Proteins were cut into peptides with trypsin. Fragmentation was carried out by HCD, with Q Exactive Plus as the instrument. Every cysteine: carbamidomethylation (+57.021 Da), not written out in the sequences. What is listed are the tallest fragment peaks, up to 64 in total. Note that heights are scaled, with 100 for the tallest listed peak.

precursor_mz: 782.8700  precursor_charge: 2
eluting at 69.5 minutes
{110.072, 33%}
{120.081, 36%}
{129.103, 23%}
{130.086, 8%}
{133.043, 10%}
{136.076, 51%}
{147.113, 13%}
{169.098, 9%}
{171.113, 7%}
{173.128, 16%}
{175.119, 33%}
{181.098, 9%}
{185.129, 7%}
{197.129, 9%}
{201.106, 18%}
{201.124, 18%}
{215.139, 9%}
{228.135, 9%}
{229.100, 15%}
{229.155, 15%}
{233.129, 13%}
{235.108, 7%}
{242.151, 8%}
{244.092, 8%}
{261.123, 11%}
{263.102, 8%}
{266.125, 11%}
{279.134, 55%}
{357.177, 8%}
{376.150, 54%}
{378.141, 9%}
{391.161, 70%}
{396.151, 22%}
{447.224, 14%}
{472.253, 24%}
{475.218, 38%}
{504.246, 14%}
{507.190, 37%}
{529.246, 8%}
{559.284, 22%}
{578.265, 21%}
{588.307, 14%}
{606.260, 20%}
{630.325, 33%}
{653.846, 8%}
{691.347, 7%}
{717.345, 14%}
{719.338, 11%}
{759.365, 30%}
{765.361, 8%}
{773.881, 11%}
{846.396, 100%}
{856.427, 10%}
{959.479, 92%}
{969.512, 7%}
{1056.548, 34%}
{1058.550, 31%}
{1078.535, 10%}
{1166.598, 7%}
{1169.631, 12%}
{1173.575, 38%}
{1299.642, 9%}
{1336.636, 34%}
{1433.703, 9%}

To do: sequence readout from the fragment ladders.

Precursor m/z 782.8700, charge 2+, neutral mass 1563.725 Da.

Here is the y series, read from the C-terminus and starting from water plus a proton (19.018):
y1 175.119: +156.101 = R
y 472.253: +297.134 = a gap, left open
y 559.284: +87.031 = S
y 630.325: +71.041 = A
y 759.365: +129.040 = E
y 846.396: +87.031 = S
y 959.479: +113.083 = L/I
y 1058.550: +99.071 = V
y 1173.575: +115.025 = D
y 1336.636: +163.061 = Y
y 1433.703: +97.067 = P
Whole peptide (MH+) minus the last y ion: 131.03 = M

With a proton (1.007) as the starting point, the b ladder from the N-terminus reads:
b2 229.100: +228.093 = a gap (could be D + L/I, or E + V, or M + P, or N + N, in either order)
b4 507.190: +278.090 = a gap (could be D + Y, or F + M, or M + M(+15.99), in either order)
b5 606.260: +99.070 = V
b6 719.338: +113.078 = L/I

Sequence with mass gaps: MPYDVLSEAS[297.134]R. Mass does not tell L from I, so L stands for either.

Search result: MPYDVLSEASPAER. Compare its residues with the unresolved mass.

The gap of 297.134 is PAE, calculated 297.132.
Its calculated mass is 1563.724 Da, and the precursor gives 1563.725.

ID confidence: confident, 99%
Annotation: 175.119 y1, 472.253 y4, 559.284 y5, 630.325 y6, 759.365 y7, 846.396 y8, 959.479 y9, 1058.550 y10, 1173.575 y11, 1336.636 y12, 1433.703 y13, 717.345 y13++, 229.100 b2, 507.190 b4, 606.260 b5, 719.338 b6, 201.106 a2, 578.265 a5, 691.347 a6, 169.098 int PA, 173.128 int LS-CO, 201.124 int LS, 233.129 int PY-CO, 261.123 int PY, 376.150 int PYD, 475.218 int PYDV, 588.307 int PYDVL, 136.076 Y immonium